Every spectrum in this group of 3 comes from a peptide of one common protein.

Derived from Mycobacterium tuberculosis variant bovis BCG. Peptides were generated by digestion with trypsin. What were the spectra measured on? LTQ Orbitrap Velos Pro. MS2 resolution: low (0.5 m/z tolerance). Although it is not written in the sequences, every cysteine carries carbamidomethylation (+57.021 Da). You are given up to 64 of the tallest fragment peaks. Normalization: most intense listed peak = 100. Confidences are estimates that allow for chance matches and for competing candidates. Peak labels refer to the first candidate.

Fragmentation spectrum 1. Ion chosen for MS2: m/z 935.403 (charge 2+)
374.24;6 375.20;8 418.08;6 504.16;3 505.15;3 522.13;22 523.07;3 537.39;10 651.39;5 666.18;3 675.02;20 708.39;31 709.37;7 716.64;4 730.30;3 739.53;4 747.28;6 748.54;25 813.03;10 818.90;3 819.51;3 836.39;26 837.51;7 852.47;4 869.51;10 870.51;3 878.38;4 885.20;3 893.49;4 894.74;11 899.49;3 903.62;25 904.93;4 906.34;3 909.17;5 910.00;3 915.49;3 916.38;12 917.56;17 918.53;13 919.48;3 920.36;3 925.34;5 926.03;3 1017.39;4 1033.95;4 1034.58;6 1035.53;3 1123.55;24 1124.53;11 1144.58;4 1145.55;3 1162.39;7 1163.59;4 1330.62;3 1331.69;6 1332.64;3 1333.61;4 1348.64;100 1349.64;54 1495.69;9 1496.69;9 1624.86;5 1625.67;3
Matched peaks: y3 at 374.24; y4 at 537.39; y5 at 651.39; y6 at 708.39; y7 at 836.39; y9 at 1123.55; y11 at 1348.64; y11 2+ at 675.02; y12 at 1495.69; y12 2+ at 748.54; y13 2+ at 813.03; y14 2+ at 878.38; b3 at 375.20; b4 at 522.13; b6 at 747.28; b9 at 1162.39; b11 at 1333.61; y8-NH3 at 920.36; y11-H2O at 1330.62; y11-NH3 at 1331.69; y14-H2O 2+ at 869.51; b4-H2O at 504.16; b6-NH3 at 730.30; b7-H2O at 915.49; b7-NH3 at 916.38; b8-NH3 at 1017.39; b9-H2O at 1144.58; b4 13C at 523.07; y6 13C at 709.37; y7 13C at 837.51; y9 13C at 1124.53; y11-NH3 13C at 1332.64; y11 13C at 1349.64
Proposed peptides:
1) NMEM[Oxidation]PQWTQGNYQAR - high

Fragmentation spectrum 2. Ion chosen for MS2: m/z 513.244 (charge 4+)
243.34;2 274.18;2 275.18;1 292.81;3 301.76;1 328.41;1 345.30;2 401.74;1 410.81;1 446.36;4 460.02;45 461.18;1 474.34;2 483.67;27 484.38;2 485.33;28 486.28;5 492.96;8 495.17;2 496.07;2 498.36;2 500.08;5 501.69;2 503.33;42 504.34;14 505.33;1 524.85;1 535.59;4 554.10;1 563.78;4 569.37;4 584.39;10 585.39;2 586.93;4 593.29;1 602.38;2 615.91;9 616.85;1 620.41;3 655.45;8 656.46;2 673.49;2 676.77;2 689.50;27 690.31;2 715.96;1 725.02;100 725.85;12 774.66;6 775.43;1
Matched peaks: y4 at 446.36; y5 at 503.33; y6 at 602.38; y9 2+ at 484.38; b11 2+ at 615.91; b12 2+ at 689.50; b12 3+ at 460.02; b13 2+ at 725.02; b13 3+ at 483.67; y5-H2O at 485.33; y6-H2O at 584.39; y7-H2O at 655.45; y5 13C at 504.34
Proposed peptides:
1) HHGEGGEHLEFM[Oxidation]AVGTAVR - high

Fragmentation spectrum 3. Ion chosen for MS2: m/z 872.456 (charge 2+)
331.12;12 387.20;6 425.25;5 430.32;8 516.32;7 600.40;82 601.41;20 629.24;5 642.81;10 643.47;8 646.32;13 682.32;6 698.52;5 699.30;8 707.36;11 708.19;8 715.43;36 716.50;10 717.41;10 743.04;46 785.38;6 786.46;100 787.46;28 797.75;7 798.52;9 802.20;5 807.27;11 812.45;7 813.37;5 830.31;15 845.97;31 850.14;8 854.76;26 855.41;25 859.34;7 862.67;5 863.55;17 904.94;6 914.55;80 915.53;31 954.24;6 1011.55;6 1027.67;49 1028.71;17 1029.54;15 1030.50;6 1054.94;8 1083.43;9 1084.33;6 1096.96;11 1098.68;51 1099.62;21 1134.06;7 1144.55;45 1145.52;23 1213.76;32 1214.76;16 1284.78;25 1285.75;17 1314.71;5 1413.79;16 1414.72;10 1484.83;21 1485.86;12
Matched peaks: y4 at 430.32; y6 at 600.40; y7 at 715.43; y8 at 786.46; y9 at 914.55; y10 at 1027.67; y11 at 1098.68; y12 at 1213.76; y13 at 1284.78; y13 2+ at 642.81; y14 at 1413.79; y15 at 1484.83; y15 2+ at 743.04; y16 2+ at 807.27; b3 at 331.12; b6 at 646.32; b8 at 830.31; b10 at 1029.54; b11 at 1144.55; b13 at 1314.71; b16 2+ at 785.38; b6-NH3 at 629.24; b7-H2O at 699.30; b8-H2O at 812.45; b10-H2O at 1011.55; y14 2+ or b14 2+ at 707.36; precursor-H2O 2+ at 863.55; y6 13C at 601.41; y7 13C at 716.50; y8 13C at 787.46; y9 13C at 915.53; y10 13C at 1028.71; b10 13C at 1030.50; y11 13C at 1099.62; b11 13C at 1145.52; y12 13C at 1214.76; y13 13C at 1285.75; y14 13C at 1414.72; y15 13C at 1485.86
Proposed peptides:
1) MQAEADALKADGIVGVR - high

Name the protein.
Encapsulin nanocompartment protein Rv1762c (Rv1762c, O06797).

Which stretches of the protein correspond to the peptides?
MQAEADALKADGIVGVR (83-99), HHGEGGEHLEFMAVGTAVR (104-122), NMEMPQWTQGNYQAR (184-198).

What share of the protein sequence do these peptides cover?
51 of the 262 residues, or 19%.